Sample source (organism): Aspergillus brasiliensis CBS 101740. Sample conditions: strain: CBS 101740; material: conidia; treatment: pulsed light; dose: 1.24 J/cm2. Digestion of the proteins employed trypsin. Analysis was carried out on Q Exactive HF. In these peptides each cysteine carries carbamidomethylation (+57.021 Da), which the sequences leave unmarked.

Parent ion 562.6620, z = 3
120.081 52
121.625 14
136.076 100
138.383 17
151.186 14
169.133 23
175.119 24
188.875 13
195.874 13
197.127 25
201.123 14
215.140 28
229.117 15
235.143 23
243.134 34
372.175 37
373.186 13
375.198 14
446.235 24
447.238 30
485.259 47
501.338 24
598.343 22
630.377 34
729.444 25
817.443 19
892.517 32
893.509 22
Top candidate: IEELLPVYVELLQK (confident)
Modified residues: none | Chemical formula: C80H132N16O23 | Mass error: -0.6 ppm | Matched intensity: 61% | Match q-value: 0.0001 | Protein: 5-methyltetrahydropteroyltriglutamate--homocysteine S-methyltransferase (ASPBRDRAFT_31046, A0A1L9UI03) | Species: Aspergillus brasiliensis
Explained peaks: 136.076 Y immonium, 169.133 int(PV-CO), 197.127 int(PV), 201.123 int(VE-CO), 215.140 a2, 229.117 int(VE), 243.134 b2, 372.175 b3, 485.259 b4, 501.338 y4, 598.343 b5, 630.377 y5, 729.444 y6, 892.517 y7